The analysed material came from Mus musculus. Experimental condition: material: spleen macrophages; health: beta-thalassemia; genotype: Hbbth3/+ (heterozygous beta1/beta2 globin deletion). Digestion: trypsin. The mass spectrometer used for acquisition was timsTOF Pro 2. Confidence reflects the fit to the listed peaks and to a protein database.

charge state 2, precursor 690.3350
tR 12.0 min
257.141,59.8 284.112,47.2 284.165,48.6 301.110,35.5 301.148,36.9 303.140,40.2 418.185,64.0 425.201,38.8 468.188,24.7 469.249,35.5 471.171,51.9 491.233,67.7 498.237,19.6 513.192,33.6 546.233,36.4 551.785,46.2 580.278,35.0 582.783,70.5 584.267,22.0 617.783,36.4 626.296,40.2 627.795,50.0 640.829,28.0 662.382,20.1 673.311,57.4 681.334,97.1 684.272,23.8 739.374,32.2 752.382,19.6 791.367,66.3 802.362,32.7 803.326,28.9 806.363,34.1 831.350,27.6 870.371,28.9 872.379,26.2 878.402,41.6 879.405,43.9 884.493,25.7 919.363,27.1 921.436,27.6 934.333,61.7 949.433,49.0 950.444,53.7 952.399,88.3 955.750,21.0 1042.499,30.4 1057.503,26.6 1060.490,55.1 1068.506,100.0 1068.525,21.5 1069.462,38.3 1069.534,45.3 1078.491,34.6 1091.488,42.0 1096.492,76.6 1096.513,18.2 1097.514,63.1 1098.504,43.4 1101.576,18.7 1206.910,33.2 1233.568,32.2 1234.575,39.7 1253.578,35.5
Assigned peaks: 1060.49 (y10) | 791.37 (b7) | 878.40 (b8) | 949.43 (b9) | 1096.51 (b10) | 1233.57 (b11) | 1042.50 (y10-H2O) | 303.14 (b2-NH3) | 546.23 (b5-NH3) | 1078.49 (b10-H2O) | 921.44 (a9) | 1068.51 (a10) | 681.33 (parent-H2O++) | 879.41 (b8 iso1) | 950.44 (b9 iso1) | 1234.58 (b11 iso1)
Possible identities:
- YREGGVESAFHK (99%)
Mods: none; Molecular formula: C61H90N18O19; Explained intensity: 29%; Bond coverage: 6 of 11; Source protein: Macrophage-capping protein (Capg, P24452); Measured neutral mass: 1378.655 Da